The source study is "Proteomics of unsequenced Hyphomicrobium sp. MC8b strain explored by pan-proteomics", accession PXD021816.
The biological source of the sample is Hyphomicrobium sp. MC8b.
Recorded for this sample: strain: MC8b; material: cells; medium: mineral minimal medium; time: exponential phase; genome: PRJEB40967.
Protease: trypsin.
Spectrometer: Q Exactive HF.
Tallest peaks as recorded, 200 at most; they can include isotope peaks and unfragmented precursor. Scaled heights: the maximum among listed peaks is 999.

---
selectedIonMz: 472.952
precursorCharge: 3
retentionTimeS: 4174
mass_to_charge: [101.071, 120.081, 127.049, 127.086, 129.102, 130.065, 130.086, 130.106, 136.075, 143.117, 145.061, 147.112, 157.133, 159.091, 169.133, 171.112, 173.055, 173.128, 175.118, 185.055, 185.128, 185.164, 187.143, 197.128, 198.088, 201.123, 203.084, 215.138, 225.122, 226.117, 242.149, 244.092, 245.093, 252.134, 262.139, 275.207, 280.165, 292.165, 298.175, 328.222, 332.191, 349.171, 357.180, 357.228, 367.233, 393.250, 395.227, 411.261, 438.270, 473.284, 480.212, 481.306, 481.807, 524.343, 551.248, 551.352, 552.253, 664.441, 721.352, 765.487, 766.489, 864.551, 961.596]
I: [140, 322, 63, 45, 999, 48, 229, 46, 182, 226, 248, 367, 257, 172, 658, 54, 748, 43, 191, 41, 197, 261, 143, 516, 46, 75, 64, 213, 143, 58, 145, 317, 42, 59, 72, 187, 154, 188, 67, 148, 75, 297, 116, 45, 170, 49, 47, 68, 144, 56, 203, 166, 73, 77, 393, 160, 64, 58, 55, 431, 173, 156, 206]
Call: DGALVPVTLLYKK
Conf.: confident
Other possibilities: n/a
PTMs: none | Theoretical neutral mass: 1415.8388 Da | Backbone bonds with an ion: 11 of 12 | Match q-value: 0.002 | Observed mass: 1415.834 Da | Termini: one end was not made by the enzyme | Order not shown by the fragments: D1-G2
Identified fragments:
147.112 → y1
275.207 → y2
438.270 → y3
551.352 → y4
664.441 → y5
765.487 → y6
864.551 → y7
961.596 → y8
481.306 → y8^2
173.055 → b2
244.092 → b3
357.180 → b4
129.102 → y1-H2O
130.086 → y1-NH3
145.061 → a2
242.149 → internal-GAL
280.165 → internal-PVT-H2O
298.175 → internal-PVT
328.222 → internal-TLL
411.261 → internal-PVTL
524.343 → internal-PVTLL
136.075 → imm Y
130.106 → y1-H2O+i
245.093 → b3+i
481.807 → y8^2+i
766.489 → y6+i